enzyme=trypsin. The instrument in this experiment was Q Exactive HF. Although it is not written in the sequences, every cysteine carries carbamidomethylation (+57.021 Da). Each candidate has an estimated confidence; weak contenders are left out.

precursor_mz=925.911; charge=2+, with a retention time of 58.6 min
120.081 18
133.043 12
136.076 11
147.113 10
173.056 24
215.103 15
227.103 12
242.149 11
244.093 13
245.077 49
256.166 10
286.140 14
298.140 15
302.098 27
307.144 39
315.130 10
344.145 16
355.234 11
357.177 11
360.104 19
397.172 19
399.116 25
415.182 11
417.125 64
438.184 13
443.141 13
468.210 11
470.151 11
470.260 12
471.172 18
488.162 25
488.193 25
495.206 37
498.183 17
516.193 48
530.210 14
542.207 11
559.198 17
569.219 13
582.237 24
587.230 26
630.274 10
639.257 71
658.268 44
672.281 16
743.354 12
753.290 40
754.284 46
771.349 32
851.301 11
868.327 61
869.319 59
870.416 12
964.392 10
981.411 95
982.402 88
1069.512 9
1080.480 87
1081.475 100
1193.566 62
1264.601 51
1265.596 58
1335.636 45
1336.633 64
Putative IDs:
#1 DDEVQALVIDNGSGMCK - moderate
#2 DDEQVALVIDNGSGMCK - very weak
These differ by one swap of neighbours.
Fragment matches (top candidate):
120.081 18 unknown
133.043 12 imm C(cam)
136.076 11 unknown
147.113 10 y(1)
173.056 24 unknown
215.103 15 unknown
227.103 12 unknown
242.149 11 unknown
244.093 13 unknown
245.077 49 internal-DE
256.166 10 unknown
286.140 14 unknown
298.140 15 unknown
302.098 27 unknown
307.144 39 y(2)
315.130 10 unknown
344.145 16 internal-DEV
355.234 11 unknown
357.177 11 internal-EVQ
360.104 19 b(3)
397.172 19 unknown
399.116 25 unknown
415.182 11 unknown
417.125 64 unknown
438.184 13 y(3)
443.141 13 unknown
468.210 11 unknown
470.151 11 unknown
470.260 12 unknown
471.172 18 unknown
488.162 25 unknown
488.193 25 unknown
495.206 37 y(4)
498.183 17 unknown
516.193 48 unknown
530.210 14 unknown
542.207 11 unknown
559.198 17 unknown
569.219 13 b(5)-H2O
582.237 24 y(5)
587.230 26 b(5)
630.274 10 a(6)
639.257 71 y(6)
658.268 44 b(6)
672.281 16 unknown
743.354 12 a(7)
753.290 40 unknown
754.284 46 unknown
771.349 32 b(7)
851.301 11 y(8)-NH3
868.327 61 y(8)
869.319 59 unknown
870.416 12 b(8)
964.392 10 y(9)-NH3
981.411 95 y(9)
982.402 88 unknown
1069.512 9 unknown
1080.480 87 y(10)
1081.475 100 y(10) 13C
1193.566 62 y(11)
1264.601 51 y(12)
1265.596 58 y(12) 13C
1335.636 45 unknown
1336.633 64 unknown